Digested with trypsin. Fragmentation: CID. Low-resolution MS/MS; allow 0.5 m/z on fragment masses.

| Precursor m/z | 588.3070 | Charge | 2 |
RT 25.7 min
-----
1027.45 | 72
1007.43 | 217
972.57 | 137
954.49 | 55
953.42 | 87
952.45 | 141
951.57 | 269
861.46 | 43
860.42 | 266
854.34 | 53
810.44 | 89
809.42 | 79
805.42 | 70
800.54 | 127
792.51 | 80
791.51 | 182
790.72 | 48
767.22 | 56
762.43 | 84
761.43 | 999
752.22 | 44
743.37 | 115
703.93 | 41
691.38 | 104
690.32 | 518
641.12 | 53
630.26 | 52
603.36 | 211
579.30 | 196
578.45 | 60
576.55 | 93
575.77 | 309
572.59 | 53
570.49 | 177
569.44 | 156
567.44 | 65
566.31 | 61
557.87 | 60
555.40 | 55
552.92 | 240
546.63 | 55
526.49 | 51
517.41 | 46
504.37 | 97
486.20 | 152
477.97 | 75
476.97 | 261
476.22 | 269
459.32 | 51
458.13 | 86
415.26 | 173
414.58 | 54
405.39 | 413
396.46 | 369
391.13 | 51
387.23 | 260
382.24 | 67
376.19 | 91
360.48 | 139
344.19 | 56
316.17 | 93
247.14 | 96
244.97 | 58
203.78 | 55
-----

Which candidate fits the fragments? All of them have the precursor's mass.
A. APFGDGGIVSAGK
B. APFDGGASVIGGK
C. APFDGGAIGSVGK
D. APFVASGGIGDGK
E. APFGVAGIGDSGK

D fits best. Count of matched b and y ions: 7 for A, 7 for B, 7 for C, 16 for D and 9 for E.

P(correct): 99%
Assignments: 761.43 -> y9; 690.32 -> y8; 860.42 -> y10; 387.23 -> a4; 552.92 -> y12^2+; 1007.43 -> y11; 603.36 -> y7; 579.30 -> precursor-H2O^2+; 415.26 -> b4; 486.20 -> b5; 972.57 -> b11; 800.54 -> b9; 743.37 -> y9-H2O; 691.38 -> y8 13C; 504.37 -> y11^2+; 316.17 -> b3; 376.19 -> y4; 762.43 -> y9 13C; 555.40 -> b6-H2O; 630.26 -> b7; 861.46 -> y10 13C